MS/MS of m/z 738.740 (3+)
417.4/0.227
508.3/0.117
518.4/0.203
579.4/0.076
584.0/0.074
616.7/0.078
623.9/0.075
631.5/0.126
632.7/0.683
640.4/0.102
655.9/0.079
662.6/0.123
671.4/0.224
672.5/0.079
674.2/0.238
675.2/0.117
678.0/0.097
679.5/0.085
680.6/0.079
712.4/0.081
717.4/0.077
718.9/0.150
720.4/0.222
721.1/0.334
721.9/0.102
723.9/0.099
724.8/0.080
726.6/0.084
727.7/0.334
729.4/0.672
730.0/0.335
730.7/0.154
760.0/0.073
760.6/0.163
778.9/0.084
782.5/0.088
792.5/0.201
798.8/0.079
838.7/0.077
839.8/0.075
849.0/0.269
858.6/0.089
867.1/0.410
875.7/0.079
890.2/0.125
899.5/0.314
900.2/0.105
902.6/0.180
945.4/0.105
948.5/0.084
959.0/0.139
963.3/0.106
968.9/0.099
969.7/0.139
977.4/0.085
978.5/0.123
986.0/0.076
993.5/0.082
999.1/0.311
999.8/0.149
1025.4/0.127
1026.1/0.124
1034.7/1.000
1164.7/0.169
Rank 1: IAIIAGTGANSTAEAIELTQAAK [good, 90%]
PTMs: none; Chemical formula: C95H164N26O34; Explained intensity: 43%; Order not fixed by the main ion series: I1-I3, G8-A9, N10-S11, T12-A15, Q20-A21
Ion assignments:
417.4 y4
518.4 y5
631.5 y6
640.4 b7
662.6 b15-18^2
671.4 b15^2
679.5 b8-18
723.9 y14^2
727.7 b16^2
760.6 y7
792.5 b17^2
838.7 y17^2
849.0 b18^2
867.1 y18^2
899.5 b19^2
902.6 y19^2
959.0 y20^2
969.7 b11
999.1 b21^2
1034.7 b22^2

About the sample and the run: Species in the dataset: Bathymodiolus thermophilus and Bathymodiolus azoricus. Recorded for this sample: material: gill tissue. The proteins were cleaved with trypsin. Fragment tolerance: 0.5 m/z.